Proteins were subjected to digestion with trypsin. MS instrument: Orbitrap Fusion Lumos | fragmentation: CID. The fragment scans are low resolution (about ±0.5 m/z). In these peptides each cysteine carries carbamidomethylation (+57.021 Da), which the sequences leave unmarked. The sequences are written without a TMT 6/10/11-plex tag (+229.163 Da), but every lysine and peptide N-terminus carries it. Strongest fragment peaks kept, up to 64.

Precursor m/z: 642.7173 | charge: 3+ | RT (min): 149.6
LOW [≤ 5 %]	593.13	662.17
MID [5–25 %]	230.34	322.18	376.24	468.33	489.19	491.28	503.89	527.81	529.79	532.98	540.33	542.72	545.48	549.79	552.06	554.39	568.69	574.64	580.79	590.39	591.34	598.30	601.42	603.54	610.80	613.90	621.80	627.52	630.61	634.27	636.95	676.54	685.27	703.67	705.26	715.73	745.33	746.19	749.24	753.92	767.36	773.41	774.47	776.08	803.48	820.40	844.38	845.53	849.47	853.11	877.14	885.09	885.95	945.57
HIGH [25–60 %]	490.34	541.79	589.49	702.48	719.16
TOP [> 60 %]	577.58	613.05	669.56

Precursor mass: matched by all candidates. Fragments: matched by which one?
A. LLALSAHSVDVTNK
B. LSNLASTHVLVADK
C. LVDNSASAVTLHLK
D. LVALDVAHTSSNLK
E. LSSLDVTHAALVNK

Option E: LSSLDVTHAALVNK.

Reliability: 99%
Assignments: {"y1": 376.24, "a3": 489.19, "y2": 490.34, "b8-H2O²⁺ or y8-H2O²⁺": 532.98, "y8²⁺ or b8²⁺": 541.79, "b9²⁺": 577.58, "y3": 589.49, "y3 iso1": 590.39, "b10²⁺": 613.05, "prec-H2O³⁺": 636.95, "b11²⁺": 669.56, "y4": 702.48, "y4 iso1": 703.67, "y11²⁺": 705.26, "b12²⁺": 719.16, "b5": 745.33, "b5 iso1": 746.19, "y12²⁺": 749.24, "y5": 773.41, "y5 iso1": 774.47, "b13²⁺": 776.08, "b6 or y6": 844.38, "b7": 945.57}